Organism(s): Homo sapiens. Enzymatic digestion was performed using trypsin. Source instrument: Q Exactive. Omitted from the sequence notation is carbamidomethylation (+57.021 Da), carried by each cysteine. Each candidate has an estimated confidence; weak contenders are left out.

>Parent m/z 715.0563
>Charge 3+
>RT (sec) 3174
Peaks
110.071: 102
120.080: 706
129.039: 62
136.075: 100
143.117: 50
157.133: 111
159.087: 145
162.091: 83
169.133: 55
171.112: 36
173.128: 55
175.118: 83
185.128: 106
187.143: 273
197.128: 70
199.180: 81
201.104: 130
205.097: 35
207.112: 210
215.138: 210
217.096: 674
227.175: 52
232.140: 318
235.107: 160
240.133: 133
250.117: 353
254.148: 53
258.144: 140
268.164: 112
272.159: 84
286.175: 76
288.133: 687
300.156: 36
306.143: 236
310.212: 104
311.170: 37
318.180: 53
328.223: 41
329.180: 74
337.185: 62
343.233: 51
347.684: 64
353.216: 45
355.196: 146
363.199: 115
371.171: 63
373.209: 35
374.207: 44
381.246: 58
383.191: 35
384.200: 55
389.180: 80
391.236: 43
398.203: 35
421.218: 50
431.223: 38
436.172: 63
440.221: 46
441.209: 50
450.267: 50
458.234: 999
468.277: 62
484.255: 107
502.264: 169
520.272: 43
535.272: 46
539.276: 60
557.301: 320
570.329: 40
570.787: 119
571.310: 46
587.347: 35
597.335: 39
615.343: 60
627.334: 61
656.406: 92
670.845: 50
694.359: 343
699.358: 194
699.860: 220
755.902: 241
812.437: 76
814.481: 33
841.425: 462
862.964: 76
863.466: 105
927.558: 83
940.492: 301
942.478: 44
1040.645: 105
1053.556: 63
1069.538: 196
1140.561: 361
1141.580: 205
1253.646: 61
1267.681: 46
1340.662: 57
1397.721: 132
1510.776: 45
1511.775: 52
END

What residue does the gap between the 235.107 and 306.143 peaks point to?
The peaks are 71.036 apart, matching alanine (A) with residue mass 71.037.

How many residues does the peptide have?
20 residues in total.

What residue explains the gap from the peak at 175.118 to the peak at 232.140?
Spacing 57.022 -> glycine (G), residue mass 57.021.

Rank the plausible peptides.
  FSALTILGSIAEVFHVPEGR	near certain, 99%

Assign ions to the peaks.
458.23 → y4
120.08 → F immonium
288.13 → b3-H2O
217.10 → b2-H2O
841.43 → y7
1140.56 → y10
694.36 → y6
557.30 → y5
232.14 → y2
940.49 → y8
187.14 → int(LT-CO)
755.90 → y14 2+
306.14 → b3
699.86 → y13 2+ 13C
207.11 → a2
215.14 → int(LT)
1069.54 → y9
699.36 → y13 2+
502.26 → b5-H2O
235.11 → b2
258.14 → int(LGS)
240.13 → int(LGS-H2O)
1397.72 → y13
570.79 → y10 2+
268.16 → int(ALT-H2O)
157.13 → int(AL-CO)
185.13 → int(AL)
863.47 → y16 2+ 13C
310.21 → int(LTI-H2O)
110.07 → H immonium
272.16 → int(SAL)
175.12 → y1
199.18 → int(IL-CO)
812.44 → y15 2+
286.18 → int(ALT)
862.96 → y16 2+
329.18 → int(GSIA)
197.13 → int(VP)
347.68 → y6 2+
1253.65 → y11
627.33 → y11 2+
615.34 → b6-H2O
384.20 → int(VFH)
169.13 → int(VP-CO)
254.15 → int(SAL-H2O)
227.18 → int(IL)
1511.78 → y14 13C
441.21 → y4-NH3
670.85 → y12 2+
143.12 → int(LG-CO)
421.22 → y7 2+
440.22 → y4-H2O
535.27 → y9 2+
1510.78 → y14
520.27 → b5
328.22 → int(LTI)
171.11 → int(LG)
300.16 → int(AEV)
373.21 → int(SALT)
383.19 → int(VPEG)

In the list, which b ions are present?
b2, b3 and b5.

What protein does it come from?
tRNA (32-2'-O)-methyltransferase regulator THADA (THADA, Q6YHU6), residues 753 to 772.